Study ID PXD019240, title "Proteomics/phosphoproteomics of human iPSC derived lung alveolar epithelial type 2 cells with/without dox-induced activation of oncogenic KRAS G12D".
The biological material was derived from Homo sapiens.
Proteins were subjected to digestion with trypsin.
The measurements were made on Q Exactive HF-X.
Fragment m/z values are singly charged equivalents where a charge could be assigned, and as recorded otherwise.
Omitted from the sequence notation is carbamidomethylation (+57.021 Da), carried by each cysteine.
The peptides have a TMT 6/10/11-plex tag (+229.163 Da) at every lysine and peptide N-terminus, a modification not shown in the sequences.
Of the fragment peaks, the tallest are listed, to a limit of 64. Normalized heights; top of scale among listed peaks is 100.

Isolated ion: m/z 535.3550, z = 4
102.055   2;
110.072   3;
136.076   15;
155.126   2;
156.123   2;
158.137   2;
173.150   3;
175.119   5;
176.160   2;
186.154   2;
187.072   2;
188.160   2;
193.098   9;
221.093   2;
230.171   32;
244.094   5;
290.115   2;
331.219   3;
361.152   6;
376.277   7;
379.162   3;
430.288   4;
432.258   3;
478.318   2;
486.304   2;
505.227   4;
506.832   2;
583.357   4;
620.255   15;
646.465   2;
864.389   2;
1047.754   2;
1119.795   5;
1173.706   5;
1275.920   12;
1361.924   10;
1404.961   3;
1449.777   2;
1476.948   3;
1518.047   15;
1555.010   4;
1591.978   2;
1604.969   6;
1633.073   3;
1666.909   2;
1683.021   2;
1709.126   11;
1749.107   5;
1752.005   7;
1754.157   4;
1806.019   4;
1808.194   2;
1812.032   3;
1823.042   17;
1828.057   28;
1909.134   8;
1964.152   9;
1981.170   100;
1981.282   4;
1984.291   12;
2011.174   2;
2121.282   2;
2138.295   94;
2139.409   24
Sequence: TVPQKVTIAKIPR - good
Calculated mass: 2137.3919 Da; Taxon: Homo sapiens
Peak assignments: y1 175.119, y11 1709.126, y12 1808.194, b1 331.219, b2 430.288, b5^2+ 506.832, b10 1754.157, cleaved tag 230.171